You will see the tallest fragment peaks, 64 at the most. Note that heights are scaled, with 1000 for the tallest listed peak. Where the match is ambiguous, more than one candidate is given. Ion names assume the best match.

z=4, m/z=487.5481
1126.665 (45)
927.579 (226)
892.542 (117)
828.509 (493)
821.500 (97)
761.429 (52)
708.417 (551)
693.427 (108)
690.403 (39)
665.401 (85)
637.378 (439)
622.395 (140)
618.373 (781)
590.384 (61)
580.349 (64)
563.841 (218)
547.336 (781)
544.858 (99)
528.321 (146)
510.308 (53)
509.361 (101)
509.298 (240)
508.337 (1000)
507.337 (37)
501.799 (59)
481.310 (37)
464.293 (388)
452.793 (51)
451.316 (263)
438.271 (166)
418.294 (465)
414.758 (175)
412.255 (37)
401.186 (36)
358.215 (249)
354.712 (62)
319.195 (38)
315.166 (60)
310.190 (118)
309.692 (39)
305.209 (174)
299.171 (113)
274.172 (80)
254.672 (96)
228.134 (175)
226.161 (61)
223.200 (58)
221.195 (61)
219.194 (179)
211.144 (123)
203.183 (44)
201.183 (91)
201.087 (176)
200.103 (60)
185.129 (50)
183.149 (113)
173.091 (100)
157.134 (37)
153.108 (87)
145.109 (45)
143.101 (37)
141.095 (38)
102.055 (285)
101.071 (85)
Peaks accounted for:
  508.337 y2
  618.373 b3
  547.336 b2
  708.417 y4
  828.509 b5
  418.294 b1
  637.378 y3
  102.055 immonium E
  451.316 y1
  927.579 b6
  201.087 internal EA
  228.134 internal VQ
  305.209 intact tag
  438.271 internal PIVQ
  211.144 internal PI
  310.190 y3-H2O++
  892.542 y6
  183.149 internal PI-CO
  299.171 internal VQA
  173.091 internal EA-CO
  821.500 y5
  254.672 y2++
  665.401 y10++
  101.071 immonium Q
  354.712 y4++
  226.161 y1++
  590.384 a3
  200.103 internal QA
  501.799 y7-H2O++
  185.129 internal AL
  1126.665 b8
  690.403 y4-H2O
  319.195 y3++
  157.134 internal AL-CO
  412.255 internal IVQA
Match: [iTRAQ8plex]-LEAPIVQALAEGK[iTRAQ8plex]
Probability correct: 99%
Modified residues: an iTRAQ 8-plex tag on the N-terminus and an iTRAQ 8-plex tag on K13; Chemical formula: C74[13C]14H151N21[15N]2O25; Theoretical neutral mass: 1946.1662 Da; Mass error: -1.5 ppm; Matched intensity: 72%; Bonds covered: 11 of 12; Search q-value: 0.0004; Taxon: Phaeodactylum tricornutum; Observed mass: 1946.163 Da; Order not fixed by the main ion series: P4-I5

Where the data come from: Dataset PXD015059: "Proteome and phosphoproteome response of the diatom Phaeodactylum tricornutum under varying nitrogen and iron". Material from Phaeodactylum tricornutum was analysed. The sample: material: cells. The digesting enzyme was trypsin. Run on LTQ Orbitrap Velos.